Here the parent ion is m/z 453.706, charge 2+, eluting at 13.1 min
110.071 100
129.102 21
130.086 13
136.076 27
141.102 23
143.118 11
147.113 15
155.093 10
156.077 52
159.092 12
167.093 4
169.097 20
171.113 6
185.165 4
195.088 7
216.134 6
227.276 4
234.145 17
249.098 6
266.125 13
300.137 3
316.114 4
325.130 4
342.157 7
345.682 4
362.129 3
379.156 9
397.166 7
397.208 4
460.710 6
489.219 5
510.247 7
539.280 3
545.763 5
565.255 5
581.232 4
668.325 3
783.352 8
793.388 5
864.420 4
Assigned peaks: 156.077: y1 +H, 342.157: y2 +W, 510.247: y4 +PA, 266.125: b2 +HQ, 397.166: b3 +M, 565.255: b5 +PA, 249.098: b2-NH3, 379.156: b3-H2O, 141.102: internal-PA-CO, 169.097: internal-PA, 300.137: internal-MPA, 110.071: immonium H, 159.092: immonium W
Candidate: HQMPAWH (strong)
Mods: none
Molecular formula: C41H55N13O9S
Backbone bonds with an ion: 4 of 6
Peptide ends: one end was not made by the enzyme

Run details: The protease here was trypsin. The fragmentation method was HCD.